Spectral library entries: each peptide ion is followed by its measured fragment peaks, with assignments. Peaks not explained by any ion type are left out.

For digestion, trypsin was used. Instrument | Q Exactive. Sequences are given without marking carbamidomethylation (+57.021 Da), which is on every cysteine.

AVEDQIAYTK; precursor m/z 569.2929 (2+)
picco 101.070 int. 7 = Imm-Q
picco 102.055 int. 7 = Imm-E
picco 129.102 int. 12 = y1-H2O
picco 130.086 int. 6 = y1-NH3
picco 136.075 int. 16 = Imm-Y
picco 143.117 int. 100 = a2
picco 147.112 int. 14 = y1
picco 171.112 int. 27 = b2
picco 185.128 int. 2 = int(IA)
picco 201.123 int. 5 = int(VE-CO)
picco 229.117 int. 3 = int(VE)
picco 230.150 int. 5 = y2-H2O
picco 235.107 int. 3 = int(AY)
picco 244.092 int. 14 = int(DQ)
picco 248.159 int. 22 = y2
picco 265.118 int. 3 = int(YT)
picco 313.186 int. 3 = int(QIA)
picco 355.124 int. 17 = int(EDQ-H2O)
picco 357.175 int. 6 = int(DQI)
picco 373.134 int. 15 = int(EDQ)
picco 411.224 int. 19 = y3
picco 428.213 int. 4 = int(DQIA)
picco 482.260 int. 26 = y4
picco 486.216 int. 4 = int(EDQI)
picco 595.345 int. 9 = y5
picco 706.375 int. 4 = y6-NH3
picco 723.402 int. 4 = y6
picco 838.428 int. 9 = y7
picco 949.462 int. 3 = y8-H2O
picco 967.469 int. 18 = y8
Certainty: near certain

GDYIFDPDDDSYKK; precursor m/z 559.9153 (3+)
picco 120.081 int. 18 = Imm-F
picco 129.102 int. 11 = y1-H2O
picco 130.087 int. 3 = y1-NH3
picco 136.076 int. 64 = Imm-Y
picco 147.113 int. 4 = y1
picco 173.056 int. 3 = b2
picco 213.087 int. 4 = int(DP)
picco 235.108 int. 7 = int(FD-CO)
picco 263.103 int. 5 = int(FD)
picco 275.208 int. 3 = y2
picco 328.115 int. 5 = int(DPD)
picco 336.119 int. 7 = b3
picco 443.141 int. 7 = int(DPDD)
picco 525.304 int. 8 = y4
picco 530.175 int. 3 = int(PDDDS)
picco 640.333 int. 7 = y5
picco 755.358 int. 11 = y6
picco 870.387 int. 18 = y7
picco 949.425 int. 9 = y8-H2O
picco 967.439 int. 100 = y8
picco 1082.465 int. 11 = y9
picco 1229.524 int. 3 = y10
Certainty: near certain

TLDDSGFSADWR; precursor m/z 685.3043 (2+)
picco 120.081 int. 43 = Imm-F
picco 175.119 int. 18 = y1
picco 187.144 int. 100 = a2
picco 215.139 int. 18 = b2
picco 361.197 int. 63 = y2
picco 634.294 int. 9 = y5
picco 838.378 int. 14 = y7
picco 925.417 int. 23 = y8
picco 1040.437 int. 15 = y9
picco 1155.475 int. 23 = y10
Certainty: near certain

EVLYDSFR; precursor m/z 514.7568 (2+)
picco 102.055 int. 44 = a1
picco 120.081 int. 51 = Imm-F
picco 136.075 int. 61 = Imm-Y
picco 175.119 int. 65 = y1
picco 201.123 int. 100 = a2
picco 229.118 int. 11 = b2
picco 409.218 int. 43 = y3
picco 524.247 int. 40 = y4
picco 687.310 int. 55 = y5
picco 800.391 int. 41 = y6
Certainty: near certain